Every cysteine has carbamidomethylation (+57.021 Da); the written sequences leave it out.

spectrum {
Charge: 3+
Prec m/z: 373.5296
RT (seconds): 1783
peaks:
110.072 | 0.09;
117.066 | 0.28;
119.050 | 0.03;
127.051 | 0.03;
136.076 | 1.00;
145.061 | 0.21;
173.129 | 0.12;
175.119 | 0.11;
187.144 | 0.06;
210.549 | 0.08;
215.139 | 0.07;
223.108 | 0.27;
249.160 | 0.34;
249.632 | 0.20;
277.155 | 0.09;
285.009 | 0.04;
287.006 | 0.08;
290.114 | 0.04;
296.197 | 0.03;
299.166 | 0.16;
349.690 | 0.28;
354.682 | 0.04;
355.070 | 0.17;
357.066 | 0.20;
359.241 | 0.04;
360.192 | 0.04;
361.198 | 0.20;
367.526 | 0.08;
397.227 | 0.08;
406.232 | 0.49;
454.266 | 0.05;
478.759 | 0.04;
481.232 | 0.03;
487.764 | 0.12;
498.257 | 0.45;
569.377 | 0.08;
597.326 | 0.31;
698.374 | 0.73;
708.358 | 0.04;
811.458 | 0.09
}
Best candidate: GSYLTVHWR (near certain)
Modifications: none | Formula: C52H75N15O13 | Monoisotopic mass: 1117.5669 Da | Error: +0.1 ppm | Matched intensity: 81% | Bond coverage: 7 of 8 | From protein: Zinc finger protein 624 (ZNF624, Q9P2J8) | Position in protein: 764-772
Fragment ions: 175.119 y1, 361.198 y2, 498.257 y3, 249.632 y3(2+), 597.326 y4, 299.166 y4(2+), 698.374 y5, 349.690 y5(2+), 811.458 y6, 406.232 y6(2+), 487.764 y7(2+), 145.061 b2, 481.232 y3-NH3, 397.227 y6-H2O(2+), 478.759 y7-H2O(2+), 127.051 b2-H2O, 290.114 b3-H2O, 117.066 a2, 367.526 p-H2O(3+), 187.144 int LT-CO, 215.139 int LT, 249.160 int YL-CO, 277.155 int YL, 110.072 imm. H, 136.076 imm. Y

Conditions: Material from Homo sapiens was analysed. The enzyme used for digestion was trypsin. Note that fragmentation was by HCD.